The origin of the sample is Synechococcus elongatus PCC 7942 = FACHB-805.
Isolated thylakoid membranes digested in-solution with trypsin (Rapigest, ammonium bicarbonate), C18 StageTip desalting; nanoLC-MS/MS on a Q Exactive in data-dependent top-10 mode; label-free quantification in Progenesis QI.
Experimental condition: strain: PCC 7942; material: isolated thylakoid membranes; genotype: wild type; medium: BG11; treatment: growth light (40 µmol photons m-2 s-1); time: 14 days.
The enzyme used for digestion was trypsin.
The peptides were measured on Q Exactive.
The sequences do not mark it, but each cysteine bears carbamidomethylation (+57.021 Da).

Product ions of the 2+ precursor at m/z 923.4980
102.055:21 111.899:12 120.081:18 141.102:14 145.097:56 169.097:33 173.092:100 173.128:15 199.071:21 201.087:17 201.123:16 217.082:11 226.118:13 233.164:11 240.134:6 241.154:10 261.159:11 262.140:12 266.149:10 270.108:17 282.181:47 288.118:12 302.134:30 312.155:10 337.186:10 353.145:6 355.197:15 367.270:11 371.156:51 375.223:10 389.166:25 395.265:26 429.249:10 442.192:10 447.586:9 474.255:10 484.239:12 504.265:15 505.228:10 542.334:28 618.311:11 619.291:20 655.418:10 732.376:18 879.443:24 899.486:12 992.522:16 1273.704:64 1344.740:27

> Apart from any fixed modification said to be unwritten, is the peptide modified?
Modifications to report: none.

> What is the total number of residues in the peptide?
It has 17 residues.

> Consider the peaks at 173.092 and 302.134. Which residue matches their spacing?
The observed gap, 129.042, agrees with the residue mass of glutamate (E), 129.043.

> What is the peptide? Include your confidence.
TAESIAPAILFIDELDK (99%)

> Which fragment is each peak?
262.140  y2
375.223  y3
504.265  y4
619.291  y5
732.376  y6
879.443  y7
992.522  y8
1273.704  y11
1344.740  y12
173.092  b2
302.134  b3
389.166  b4
371.156  b4-H2O
484.239  b5-H2O
145.097  a2
141.102  int. AP-CO
169.097  int. AP
173.128  int. SI-CO
199.071  int. ES-H2O
201.087  int. AE
201.123  int. SI
217.082  int. ES
233.164  int. LF-CO
240.134  int. APA
261.159  int. LF
270.108  int. AES-H2O
282.181  int. IAP
288.118  int. AES
395.265  int. PAIL
505.228  int. FIDE
542.334  int. PAILF
655.418  int. PAILFI
102.055  imm. E
120.081  imm. F

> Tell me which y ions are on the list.
y2, y3, y4, y5, y6, y7, y8, y11 and y12.